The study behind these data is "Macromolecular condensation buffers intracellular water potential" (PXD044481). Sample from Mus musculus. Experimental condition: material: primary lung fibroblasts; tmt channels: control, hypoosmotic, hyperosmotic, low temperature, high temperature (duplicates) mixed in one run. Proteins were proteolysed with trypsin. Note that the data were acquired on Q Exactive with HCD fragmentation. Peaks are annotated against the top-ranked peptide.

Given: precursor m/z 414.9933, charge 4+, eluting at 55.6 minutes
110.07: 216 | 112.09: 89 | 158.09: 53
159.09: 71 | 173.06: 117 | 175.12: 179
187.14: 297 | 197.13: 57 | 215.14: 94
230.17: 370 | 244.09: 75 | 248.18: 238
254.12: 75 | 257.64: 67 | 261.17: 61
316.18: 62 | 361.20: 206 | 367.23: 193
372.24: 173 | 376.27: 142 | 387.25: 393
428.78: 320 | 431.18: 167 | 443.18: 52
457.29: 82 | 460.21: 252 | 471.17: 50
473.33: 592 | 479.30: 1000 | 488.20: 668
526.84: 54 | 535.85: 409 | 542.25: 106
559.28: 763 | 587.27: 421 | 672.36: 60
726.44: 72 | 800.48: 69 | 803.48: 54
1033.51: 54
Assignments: 376.27 [y1 +K[TMT6plex]]; 473.33 [y2 +P]; 372.24 [y4^2 +NR]; 428.78 [y5^2 +L]; 479.30 [y6^2 +T]; 535.85 [y7^2 +I]; 431.18 [b4]; 488.20 [b5 +G]; 587.27 [b6 +V]; 726.44 [y4-NH3]; 526.84 [y7-H2O^2]; 471.17 [b5-NH3]; 460.21 [a5]; 559.28 [a6]; 187.14 [IT-CO internal]; 197.13 [IT-H2O internal]; 215.14 [IT internal]; 112.09 [imm. R-NH3]; 230.17 [tag ion]
Proposed peptides:
#1 RGC[Carbamidomethyl]GGVITLNRPK[TMT6plex] [high, 99%]
Formula: C67[13C]4H126N23[15N]O19S
Theoretical neutral mass: 1655.9456 Da
Mass error: -0.9 ppm
Bonds covered: 8 of 12
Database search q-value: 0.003
Protein: 3-hydroxyisobutyryl-CoA hydrolase, mitochondrial (Hibch, Q8QZS1)
Residues: 42-54
Stretches of unproven order: R1-G4, N10-R11